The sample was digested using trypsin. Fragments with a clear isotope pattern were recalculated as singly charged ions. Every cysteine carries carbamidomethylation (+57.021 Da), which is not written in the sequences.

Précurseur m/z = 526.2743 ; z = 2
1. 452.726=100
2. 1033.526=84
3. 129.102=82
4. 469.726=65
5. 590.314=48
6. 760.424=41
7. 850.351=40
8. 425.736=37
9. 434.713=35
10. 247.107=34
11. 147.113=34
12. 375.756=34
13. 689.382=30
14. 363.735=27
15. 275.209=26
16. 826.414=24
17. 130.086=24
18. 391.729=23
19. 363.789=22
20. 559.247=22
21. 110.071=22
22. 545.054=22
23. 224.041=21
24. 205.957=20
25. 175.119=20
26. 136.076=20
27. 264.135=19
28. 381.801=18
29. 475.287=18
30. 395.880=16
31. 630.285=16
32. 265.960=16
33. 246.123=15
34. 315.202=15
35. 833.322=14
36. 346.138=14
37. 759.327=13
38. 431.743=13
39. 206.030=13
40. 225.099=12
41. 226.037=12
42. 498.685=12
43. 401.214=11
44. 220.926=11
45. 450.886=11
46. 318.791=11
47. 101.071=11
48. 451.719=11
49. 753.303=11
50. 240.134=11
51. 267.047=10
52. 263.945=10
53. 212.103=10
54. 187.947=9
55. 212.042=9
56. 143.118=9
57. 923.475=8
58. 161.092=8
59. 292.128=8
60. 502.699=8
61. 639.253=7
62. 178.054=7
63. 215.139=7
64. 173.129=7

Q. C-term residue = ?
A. The residue is lysine (K).

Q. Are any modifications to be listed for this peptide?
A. No modifications to list.

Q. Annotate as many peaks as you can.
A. 101.071 = a(1), 129.102 = y(1)-H2O, 130.086 = y(1)-NH3, 136.076 = immonium Y, 147.113 = y(1), 264.135 = a(2), 275.209 = y(2), 292.128 = b(2), 346.138 = b(3)-NH3, 475.287 = y(4), 559.247 = b(5)-H2O, 590.314 = y(5), 630.285 = b(6)-H2O, 689.382 = y(6), 759.327 = b(7)-H2O, 760.424 = y(7), 923.475 = y(8)

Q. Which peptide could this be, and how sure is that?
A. QYAVDAEKK
Reliability: 99%

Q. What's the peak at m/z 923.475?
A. The peak at m/z 923.475 is the ion y(8), which here means the last 8 residues (YAVDAEKK), charge 1+.

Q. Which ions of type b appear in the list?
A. b2.